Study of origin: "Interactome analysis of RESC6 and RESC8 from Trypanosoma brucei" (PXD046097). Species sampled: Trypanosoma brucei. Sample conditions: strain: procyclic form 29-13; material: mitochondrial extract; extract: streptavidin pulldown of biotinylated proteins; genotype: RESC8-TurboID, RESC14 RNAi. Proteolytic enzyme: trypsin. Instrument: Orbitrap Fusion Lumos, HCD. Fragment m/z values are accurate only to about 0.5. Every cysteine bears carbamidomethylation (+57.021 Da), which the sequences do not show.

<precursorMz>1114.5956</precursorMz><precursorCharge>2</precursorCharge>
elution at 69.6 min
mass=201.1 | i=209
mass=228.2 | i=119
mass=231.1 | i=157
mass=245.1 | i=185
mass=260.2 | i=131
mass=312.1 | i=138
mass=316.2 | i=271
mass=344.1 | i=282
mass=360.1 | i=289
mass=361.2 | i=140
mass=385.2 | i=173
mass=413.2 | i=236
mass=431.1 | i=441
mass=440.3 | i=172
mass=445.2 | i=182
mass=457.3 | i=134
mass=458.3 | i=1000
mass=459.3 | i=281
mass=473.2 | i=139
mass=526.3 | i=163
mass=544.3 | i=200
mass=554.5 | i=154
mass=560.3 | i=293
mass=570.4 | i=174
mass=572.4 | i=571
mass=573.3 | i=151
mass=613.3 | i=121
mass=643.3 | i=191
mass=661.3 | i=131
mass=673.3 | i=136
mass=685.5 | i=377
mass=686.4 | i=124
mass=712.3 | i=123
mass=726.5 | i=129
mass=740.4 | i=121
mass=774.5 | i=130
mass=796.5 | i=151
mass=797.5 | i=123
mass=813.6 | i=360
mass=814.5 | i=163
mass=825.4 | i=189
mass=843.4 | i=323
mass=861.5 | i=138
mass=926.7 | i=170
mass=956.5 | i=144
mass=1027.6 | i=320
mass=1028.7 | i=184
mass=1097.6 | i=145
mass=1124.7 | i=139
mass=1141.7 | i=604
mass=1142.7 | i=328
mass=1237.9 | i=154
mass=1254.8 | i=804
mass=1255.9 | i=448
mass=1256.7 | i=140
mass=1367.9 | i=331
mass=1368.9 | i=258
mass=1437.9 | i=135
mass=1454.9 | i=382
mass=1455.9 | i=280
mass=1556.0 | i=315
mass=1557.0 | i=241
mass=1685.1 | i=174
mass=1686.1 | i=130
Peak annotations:
- 260.2: y2 +IK
- 458.3: y4 +PT
- 572.4: y5 +N
- 685.5: y6 +L
- 813.6: y7 +Q
- 926.7: y8 +L
- 1027.6: y9 +T
- 1141.7: y10 +N
- 1254.8: y11 +L
- 1367.9: y12 +I
- 1454.9: y13 +S
- 1556.0: y14 +T
- 1685.1: y15 +E
- 344.1: b3 +IDD
- 473.2: b4 +E
- 544.3: b5 +A
- 673.3: b6 +E
- 774.5: b7 +T
- 861.5: b8 +S
- 440.3: y4-18
- 796.5: y7-17
- 1124.7: y10-17
- 1237.9: y11-17
- 1437.9: y13-17
- 526.3: b5-18
- 843.4: b8-18
- 956.5: b9-18
- 201.1: a2
- 316.2: a3
- 445.2: a4
- 459.3: y4 13C
- 573.3: y5 13C
- 686.4: y6 13C
- 814.5: y7 13C
- 1028.7: y9 13C
- 1142.7: y10 13C
- 1255.9: y11 13C
- 1368.9: y12 13C
- 1455.9: y13 13C
- 1557.0: y14 13C
- 1686.1: y15 13C
Candidates, best first:
1) IDDEAETSILNTLQLNPTIK - 99%
Formula: C96H162N24O36 | Error: +8.2 ppm | Intensity explained: 73% | Organism: Trypanosoma brucei